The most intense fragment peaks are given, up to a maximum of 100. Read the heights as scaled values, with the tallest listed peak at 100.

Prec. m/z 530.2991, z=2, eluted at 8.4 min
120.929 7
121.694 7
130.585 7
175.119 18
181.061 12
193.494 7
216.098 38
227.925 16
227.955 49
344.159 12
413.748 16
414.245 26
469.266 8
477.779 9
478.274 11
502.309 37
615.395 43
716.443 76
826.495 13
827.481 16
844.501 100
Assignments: {"y1": 175.12, "y4": 502.31, "y5": 615.40, "y6": 716.44, "y7": 844.50, "b2": 216.10, "b3": 344.16, "y3-NH3": 414.25, "y7-H2O": 826.50, "y7-NH3": 827.48, "y7-H2O 2+": 413.75, "y8-H2O 2+": 477.78, "y8-NH3 2+": 478.27}
Proposed sequence: SQQTLAQKR, 99%
Monoisotopic mass: 1058.5833 Da | Mass error: +0.4 ppm | Intensity explained: 79% | Bond coverage: 5 of 8 | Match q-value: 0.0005 | Measured neutral mass: 1058.584 Da | Residues whose order the peaks leave open: S1-Q2, A6-K8

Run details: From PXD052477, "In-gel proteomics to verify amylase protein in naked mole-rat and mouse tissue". Organisms in this study: Mus musculus and Heterocephalus glaber. Experimental condition: extract: in-gel tryptic digest. The protein sample was treated with trypsin for digestion. Acquisition: HCD on Orbitrap Exploris 480.